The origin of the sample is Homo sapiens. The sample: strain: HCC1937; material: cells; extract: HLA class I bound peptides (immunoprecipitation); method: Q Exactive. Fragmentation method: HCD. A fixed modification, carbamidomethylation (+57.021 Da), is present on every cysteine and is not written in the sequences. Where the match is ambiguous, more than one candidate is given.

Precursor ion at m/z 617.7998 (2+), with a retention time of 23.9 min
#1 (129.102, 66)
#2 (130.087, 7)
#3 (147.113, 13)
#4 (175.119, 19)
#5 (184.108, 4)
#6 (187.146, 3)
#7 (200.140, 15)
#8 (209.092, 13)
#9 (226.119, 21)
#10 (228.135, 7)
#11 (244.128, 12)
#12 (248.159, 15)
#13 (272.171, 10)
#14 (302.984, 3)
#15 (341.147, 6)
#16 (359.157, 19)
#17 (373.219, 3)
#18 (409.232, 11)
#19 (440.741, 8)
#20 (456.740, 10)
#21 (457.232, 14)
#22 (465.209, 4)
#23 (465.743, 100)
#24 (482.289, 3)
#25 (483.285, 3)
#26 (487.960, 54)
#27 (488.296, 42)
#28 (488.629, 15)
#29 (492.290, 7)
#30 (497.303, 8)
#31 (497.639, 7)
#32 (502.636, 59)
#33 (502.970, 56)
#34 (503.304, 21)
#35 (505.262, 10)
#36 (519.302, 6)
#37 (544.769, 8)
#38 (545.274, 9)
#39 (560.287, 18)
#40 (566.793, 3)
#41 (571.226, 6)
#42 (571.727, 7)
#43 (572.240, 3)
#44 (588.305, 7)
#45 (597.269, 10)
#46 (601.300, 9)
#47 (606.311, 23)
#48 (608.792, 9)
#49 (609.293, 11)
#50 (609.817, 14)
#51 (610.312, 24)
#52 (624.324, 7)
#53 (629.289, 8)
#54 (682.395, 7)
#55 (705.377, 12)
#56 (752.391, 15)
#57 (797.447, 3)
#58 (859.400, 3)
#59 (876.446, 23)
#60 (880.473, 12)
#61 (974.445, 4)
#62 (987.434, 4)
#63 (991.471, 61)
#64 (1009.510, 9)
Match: DKDGNVTQETK
Certainty: 99%
PTMs: none
Calculated mass: 1233.5837 Da
Precursor mass error: +1.1 ppm
Intensity explained: 35%
Backbone bonds with an ion: 8 of 10
Precursor neutral mass: 1233.585 Da
Residues whose order the peaks leave open: G4-N5, Q8-E9
Ion assignments: 129.102 = y1-H2O; 991.471 = y9; 606.311 = y5; 876.446 = y8; 226.119 = b2-H2O; 359.157 = b3; 560.287 = y10++; 248.159 = y2; 147.113 = y1; 705.377 = y6; 244.128 = b2; 609.293 = precursor-H2O++ isotope; 505.262 = y4; 608.792 = precursor-H2O++; 629.289 = b6; 588.305 = y5-H2O; 130.087 = y1-NH3; 341.147 = b3-H2O; 974.445 = y9-NH3; 987.434 = b9